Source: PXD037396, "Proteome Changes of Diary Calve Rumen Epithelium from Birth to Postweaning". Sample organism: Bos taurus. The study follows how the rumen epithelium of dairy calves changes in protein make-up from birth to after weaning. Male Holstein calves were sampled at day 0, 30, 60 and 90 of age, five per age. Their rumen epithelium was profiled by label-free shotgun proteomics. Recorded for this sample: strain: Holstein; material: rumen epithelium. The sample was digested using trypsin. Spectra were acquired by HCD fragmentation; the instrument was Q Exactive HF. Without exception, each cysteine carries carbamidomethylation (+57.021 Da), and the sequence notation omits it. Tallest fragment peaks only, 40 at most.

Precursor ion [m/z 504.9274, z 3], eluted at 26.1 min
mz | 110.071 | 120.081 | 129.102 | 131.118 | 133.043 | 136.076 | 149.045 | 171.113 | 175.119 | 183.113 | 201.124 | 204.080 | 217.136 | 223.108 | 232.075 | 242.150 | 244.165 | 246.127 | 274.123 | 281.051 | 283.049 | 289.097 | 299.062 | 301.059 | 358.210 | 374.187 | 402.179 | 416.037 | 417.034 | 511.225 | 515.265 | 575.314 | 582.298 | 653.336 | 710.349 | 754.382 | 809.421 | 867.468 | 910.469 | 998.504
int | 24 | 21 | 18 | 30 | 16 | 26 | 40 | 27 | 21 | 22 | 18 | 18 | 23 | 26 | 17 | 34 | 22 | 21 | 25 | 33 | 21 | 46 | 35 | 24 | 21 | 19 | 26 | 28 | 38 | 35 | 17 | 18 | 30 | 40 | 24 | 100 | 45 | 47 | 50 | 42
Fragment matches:
- y7, 754.382
- y8, 867.468
- int CAG, 289.097
- y9, 998.504
- y6, 653.336
- int AGI, 242.150
- y5, 582.298
- b4, 402.179
- b2, 274.123
- immonium H, 110.071
- y2, 244.165
- y3, 358.210
- a2, 246.127
- a4, 374.187
- y1-H2O, 129.102
- b5, 515.265
- immonium C(cam), 133.043
Suggested sequence: LCAGIMITASHNPK
Confidence: 99%
Alternative assignments: n/a
PTMs: only the fixed ones
Monoisotopic mass: 1511.7589 Da
Mass error: +1.0 ppm
Explained intensity: 46%
Source protein: PGM2 protein (PGM2, A6QQ11)
Location: 171-184
Measured neutral mass: 1511.760 Da